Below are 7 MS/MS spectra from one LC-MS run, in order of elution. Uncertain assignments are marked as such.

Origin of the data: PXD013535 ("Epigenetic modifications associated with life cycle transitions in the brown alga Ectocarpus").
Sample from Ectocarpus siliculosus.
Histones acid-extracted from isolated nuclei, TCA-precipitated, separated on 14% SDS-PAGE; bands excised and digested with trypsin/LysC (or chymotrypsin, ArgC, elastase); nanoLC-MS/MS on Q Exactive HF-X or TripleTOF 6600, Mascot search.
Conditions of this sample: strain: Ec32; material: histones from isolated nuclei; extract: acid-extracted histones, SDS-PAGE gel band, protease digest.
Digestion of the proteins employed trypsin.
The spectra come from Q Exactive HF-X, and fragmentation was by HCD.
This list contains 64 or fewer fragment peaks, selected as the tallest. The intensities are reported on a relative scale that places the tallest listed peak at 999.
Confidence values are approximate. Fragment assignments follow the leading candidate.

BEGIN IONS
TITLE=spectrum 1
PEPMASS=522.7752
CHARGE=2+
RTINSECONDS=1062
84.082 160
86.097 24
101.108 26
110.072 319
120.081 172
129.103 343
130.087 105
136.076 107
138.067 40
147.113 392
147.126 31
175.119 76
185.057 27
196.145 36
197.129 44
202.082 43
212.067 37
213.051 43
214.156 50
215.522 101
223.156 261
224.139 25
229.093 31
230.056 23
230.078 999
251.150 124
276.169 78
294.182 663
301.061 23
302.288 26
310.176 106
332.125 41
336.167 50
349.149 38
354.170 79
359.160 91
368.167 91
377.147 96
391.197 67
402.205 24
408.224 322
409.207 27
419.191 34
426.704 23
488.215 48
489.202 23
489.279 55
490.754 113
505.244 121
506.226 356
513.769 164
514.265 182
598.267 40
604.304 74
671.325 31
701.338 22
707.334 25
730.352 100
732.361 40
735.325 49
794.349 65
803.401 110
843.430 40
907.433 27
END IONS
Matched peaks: {"imm K-NH3": 84.082, "imm L/I": 86.097, "imm K": 101.108, "y1": 175.119, "a2": 214.156, "b2-H2O": 224.139, "y7++": 402.205, "y4": 489.279, "precursor-H2O++": 513.769, "precursor-NH3++": 514.265, "y5": 604.304, "y6": 732.361, "y7": 803.401}
Putative peptide: QLAQDAKDR
Match probability: 0.90
Alternative assignments: nothing close
Molecular formula: C42H73N15O16; Explained intensity: 14%; Species: Ectocarpus siliculosus
Likely interfering peptide: HIM[Oxidation]EAHYK (2+), giving y1 147.113, b2 251.150, y2 310.176, b5 598.267, b6 735.325, y6 794.349, y7 907.433

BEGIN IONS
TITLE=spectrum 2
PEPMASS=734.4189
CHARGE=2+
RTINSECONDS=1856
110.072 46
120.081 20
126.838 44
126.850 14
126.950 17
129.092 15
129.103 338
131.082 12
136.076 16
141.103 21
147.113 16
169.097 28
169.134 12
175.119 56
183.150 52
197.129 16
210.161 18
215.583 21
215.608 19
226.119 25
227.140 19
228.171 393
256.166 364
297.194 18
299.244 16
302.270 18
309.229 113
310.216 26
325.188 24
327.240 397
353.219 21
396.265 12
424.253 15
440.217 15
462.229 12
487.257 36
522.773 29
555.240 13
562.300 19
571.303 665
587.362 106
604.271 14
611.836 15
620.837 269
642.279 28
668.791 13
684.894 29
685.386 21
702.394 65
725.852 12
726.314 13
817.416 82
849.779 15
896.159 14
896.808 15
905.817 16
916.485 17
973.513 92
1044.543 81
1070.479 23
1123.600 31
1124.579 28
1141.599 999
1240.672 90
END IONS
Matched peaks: {"int PA-CO": 141.103, "int PA": 169.097, "int VP-CO": 169.134, "y1": 175.119, "int VP": 197.129, "b2-H2O": 210.161, "int PAG": 226.119, "b2": 228.171, "a3": 299.244, "b3-H2O": 309.229, "b3-NH3": 310.216, "int VPAG": 325.188, "b3": 327.240, "int PAGVD": 440.217, "y9++": 487.257, "y10++": 522.773, "int PAGVDD": 555.240, "y11-H2O++": 562.300, "y11++": 571.303, "y5": 587.362, "y12-H2O++": 611.836, "y12++": 620.837, "y13++": 684.894, "y6": 702.394, "y7": 817.416, "y8": 916.485, "y9": 973.513, "y10": 1044.543, "y11-H2O": 1123.600, "y11-NH3": 1124.579, "y11": 1141.599, "y12": 1240.672}
Putative peptide: VKVPAGVDDGNKLR
Match probability: 0.99
Alternative assignments: nothing close
Molecular formula: C63H110N20O20; Explained intensity: 75%; Species: Ectocarpus siliculosus

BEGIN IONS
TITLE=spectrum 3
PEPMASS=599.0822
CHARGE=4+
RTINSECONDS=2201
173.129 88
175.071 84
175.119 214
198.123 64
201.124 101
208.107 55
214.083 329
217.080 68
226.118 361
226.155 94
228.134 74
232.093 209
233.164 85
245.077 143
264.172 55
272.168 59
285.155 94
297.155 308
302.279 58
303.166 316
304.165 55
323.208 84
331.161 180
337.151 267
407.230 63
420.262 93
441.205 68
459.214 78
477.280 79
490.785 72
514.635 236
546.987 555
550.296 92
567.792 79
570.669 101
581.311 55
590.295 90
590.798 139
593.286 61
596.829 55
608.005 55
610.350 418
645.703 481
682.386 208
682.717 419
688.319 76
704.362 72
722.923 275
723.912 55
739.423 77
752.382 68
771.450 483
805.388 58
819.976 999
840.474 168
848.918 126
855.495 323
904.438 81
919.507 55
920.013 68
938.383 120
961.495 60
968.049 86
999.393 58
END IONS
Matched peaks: {"b2": 175.071, "y1": 175.119, "int QP-CO": 198.123, "b3-H2O": 214.083, "int QP": 226.118, "int PK": 226.155, "int VQ": 228.134, "b3": 232.093, "y4++": 264.172, "y2": 272.168, "int GVQ": 285.155, "int PQA": 297.155, "a4": 303.166, "int PPK": 323.208, "b4": 331.161, "y11+++": 407.230, "int PPPK": 420.262, "b5-H2O": 441.205, "y8++": 490.785, "y14+++": 514.635, "y15+++": 546.987, "y16+++": 570.669, "y11++": 610.350, "y18+++": 645.703, "y13++": 722.923, "y14++": 771.450, "y15++": 819.976, "y16++": 855.495, "y18++": 968.049}
Putative peptide: SSGVQPQAPPPKPAAPVQEVRPR
Match probability: 0.99
Alternative assignments: nothing close
Molecular formula: C105H173N33O31; Explained intensity: 66%; Species: Ectocarpus siliculosus

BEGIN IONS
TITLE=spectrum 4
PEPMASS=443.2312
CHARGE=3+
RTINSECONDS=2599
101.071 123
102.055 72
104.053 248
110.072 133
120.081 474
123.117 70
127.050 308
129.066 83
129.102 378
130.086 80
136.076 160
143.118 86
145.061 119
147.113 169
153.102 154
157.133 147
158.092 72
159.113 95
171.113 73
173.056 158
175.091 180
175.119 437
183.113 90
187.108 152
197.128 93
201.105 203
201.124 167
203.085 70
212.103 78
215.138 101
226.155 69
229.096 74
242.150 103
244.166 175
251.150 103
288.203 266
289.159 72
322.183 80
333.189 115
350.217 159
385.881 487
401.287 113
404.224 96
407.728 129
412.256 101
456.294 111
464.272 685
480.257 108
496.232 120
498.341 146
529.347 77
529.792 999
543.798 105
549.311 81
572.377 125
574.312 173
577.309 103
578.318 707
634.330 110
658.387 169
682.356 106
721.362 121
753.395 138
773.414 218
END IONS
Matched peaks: {"imm M": 104.053, "a2": 145.061, "y1-NH3": 158.092, "b2": 173.056, "y1": 175.119, "y6++": 350.217, "y10+++": 385.881, "y7++": 407.728, "y8++": 464.272, "y9++": 529.792, "y10++": 578.318}
Putative peptide: GDPMIDRTPLGR
Match probability: 0.99
Alternative assignments: nothing close
Molecular formula: C55H94N18O18S; Explained intensity: 37%

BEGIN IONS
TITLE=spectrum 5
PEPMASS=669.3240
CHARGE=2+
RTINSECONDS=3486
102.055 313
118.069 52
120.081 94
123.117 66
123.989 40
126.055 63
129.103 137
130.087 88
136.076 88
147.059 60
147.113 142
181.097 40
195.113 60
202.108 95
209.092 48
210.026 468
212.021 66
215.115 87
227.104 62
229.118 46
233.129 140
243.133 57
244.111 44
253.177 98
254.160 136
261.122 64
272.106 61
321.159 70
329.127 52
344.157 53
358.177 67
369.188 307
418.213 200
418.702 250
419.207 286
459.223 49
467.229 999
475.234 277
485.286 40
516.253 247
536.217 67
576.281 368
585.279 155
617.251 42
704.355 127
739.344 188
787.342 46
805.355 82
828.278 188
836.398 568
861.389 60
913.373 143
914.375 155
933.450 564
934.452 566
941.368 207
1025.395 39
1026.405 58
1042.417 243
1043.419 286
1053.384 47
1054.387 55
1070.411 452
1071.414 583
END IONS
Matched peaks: {"imm E": 102.055, "imm F": 120.081, "y1-H2O": 129.103, "y1-NH3": 130.087, "y1": 147.113, "b2": 229.118, "y6-NH3": 704.355}
Putative peptide: IDETASFLC[Carbamidomethyl]GPK
Match probability: 0.60
Alternative assignments: nothing close

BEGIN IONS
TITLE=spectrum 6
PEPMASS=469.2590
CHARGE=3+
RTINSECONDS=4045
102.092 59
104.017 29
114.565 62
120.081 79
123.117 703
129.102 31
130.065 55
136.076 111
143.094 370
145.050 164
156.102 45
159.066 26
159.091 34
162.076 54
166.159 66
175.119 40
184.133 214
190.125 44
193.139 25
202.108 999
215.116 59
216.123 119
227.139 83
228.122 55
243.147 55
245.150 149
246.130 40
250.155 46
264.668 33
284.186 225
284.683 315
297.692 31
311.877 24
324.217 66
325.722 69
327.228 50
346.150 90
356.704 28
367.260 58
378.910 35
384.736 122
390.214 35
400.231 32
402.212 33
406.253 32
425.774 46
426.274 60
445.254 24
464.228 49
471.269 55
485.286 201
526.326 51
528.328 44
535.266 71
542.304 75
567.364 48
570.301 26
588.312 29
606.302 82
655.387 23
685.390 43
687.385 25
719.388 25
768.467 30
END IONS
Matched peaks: {"imm F": 120.081, "a2": 129.102, "y1": 175.119, "y4-CH4SO": 400.231, "y4": 464.228, "y5-CH4SO": 471.269, "y5": 535.266, "y6-CH4SO": 542.304, "b7-H2O": 570.301, "b7": 588.312, "y6": 606.302, "y7-CH4SO": 655.387, "b8": 687.385, "y7": 719.388}
Putative peptide: VGFVGAGVIAAAM[Oxidation]AR
Match probability: 0.90
Alternative assignments: nothing close
Molecular formula: C62H104N18O17S; Explained intensity: 11%; Species: Ectocarpus siliculosus

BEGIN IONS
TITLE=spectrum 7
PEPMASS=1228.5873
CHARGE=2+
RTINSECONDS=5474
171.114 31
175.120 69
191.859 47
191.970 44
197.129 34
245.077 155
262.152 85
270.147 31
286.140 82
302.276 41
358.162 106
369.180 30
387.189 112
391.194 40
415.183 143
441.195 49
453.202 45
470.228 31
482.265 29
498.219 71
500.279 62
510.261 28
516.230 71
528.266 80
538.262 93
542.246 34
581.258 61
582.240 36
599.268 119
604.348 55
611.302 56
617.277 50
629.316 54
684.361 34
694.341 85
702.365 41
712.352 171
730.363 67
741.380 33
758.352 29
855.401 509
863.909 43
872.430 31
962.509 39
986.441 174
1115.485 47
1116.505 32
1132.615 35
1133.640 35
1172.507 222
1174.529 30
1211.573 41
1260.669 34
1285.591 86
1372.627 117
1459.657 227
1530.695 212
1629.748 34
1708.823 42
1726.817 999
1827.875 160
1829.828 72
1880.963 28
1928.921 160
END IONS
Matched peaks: {"b2": 171.114, "y1": 175.120, "int PV": 197.129, "int DE": 245.077, "y2": 262.152, "b3": 286.140, "int IDE": 358.162, "a4": 387.189, "y3": 391.194, "b4": 415.183, "b5-H2O": 510.261, "b5": 528.266, "y4": 538.262, "b6-H2O": 611.302, "b6": 629.316, "a7": 702.365, "b7-H2O": 712.352, "b7": 730.363, "y6": 758.352, "y7": 855.401, "y16++": 863.909, "y8": 986.441, "y9": 1115.485, "y10": 1172.507, "y11": 1285.591, "y12": 1372.627, "y13": 1459.657, "y14": 1530.695, "y15": 1629.748, "y16": 1726.817, "y17": 1827.875, "y18": 1928.921}
Putative peptide: GIDELTTPVASSLGEMPGYFESR
Match probability: 0.99
Alternative assignments: nothing close
Molecular formula: C107H166N26O38S; Explained intensity: 75%; Species: Ectocarpus siliculosus